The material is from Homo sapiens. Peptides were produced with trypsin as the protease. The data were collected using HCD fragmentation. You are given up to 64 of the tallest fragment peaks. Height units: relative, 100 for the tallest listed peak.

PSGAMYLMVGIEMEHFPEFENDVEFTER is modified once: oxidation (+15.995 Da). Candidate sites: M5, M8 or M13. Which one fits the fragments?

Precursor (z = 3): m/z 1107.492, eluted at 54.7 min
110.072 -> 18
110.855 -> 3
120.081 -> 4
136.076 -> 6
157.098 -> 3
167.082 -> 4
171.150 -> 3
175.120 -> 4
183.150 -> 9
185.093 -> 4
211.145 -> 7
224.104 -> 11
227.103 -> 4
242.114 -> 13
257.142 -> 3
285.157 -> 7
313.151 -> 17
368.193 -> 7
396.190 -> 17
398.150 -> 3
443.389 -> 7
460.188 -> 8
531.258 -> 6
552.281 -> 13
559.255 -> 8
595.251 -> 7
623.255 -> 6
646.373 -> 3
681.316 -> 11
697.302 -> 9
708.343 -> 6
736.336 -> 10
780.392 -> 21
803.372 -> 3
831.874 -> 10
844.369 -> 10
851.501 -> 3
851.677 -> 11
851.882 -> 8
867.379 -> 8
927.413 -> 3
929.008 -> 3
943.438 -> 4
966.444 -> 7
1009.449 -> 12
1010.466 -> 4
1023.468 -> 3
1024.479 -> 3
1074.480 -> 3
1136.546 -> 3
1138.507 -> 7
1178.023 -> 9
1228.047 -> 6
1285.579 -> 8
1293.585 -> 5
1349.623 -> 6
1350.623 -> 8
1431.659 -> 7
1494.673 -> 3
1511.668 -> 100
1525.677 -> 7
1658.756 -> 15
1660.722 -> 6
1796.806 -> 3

The modification is on M5: PSGAM(ox)YLMVGIEMEHFPEFENDVEFTER. Putting the modification on M5 matches b5 at 460.188, b6 at 623.255 and b7 at 736.336; putting it on M8 does not. Localization to M5 is in line with b7 at 736.336, b8 at 867.379 and y19(2+) at 1178.023; localization to M13 is not.

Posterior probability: 0.99
Peak assignments: 110.072 immonium H; 120.081 immonium F; 136.076 immonium Y; 157.098 a2; 167.082 b2-18; 175.120 y1; 185.093 b2; 224.104 b3-18; 227.103 internal-PE; 242.114 b3; 285.157 a4; 313.151 b4; 396.190 b5-64; 398.150 internal-MEH; 460.188 b5; 552.281 y4; 559.255 b6-64; 623.255 b6; 681.316 y5; 708.343 a7; 736.336 b7; 780.392 y6; 831.874 b15(2+); 867.379 b8; 966.444 b9; 1009.449 y8; 1023.468 b10; 1024.479 b10 iso1; 1136.546 b11; 1138.507 y9; 1178.023 y19(2+); 1285.579 y10; 1349.623 y22(2+); 1511.668 y12; 1525.677 b14; 1658.756 y13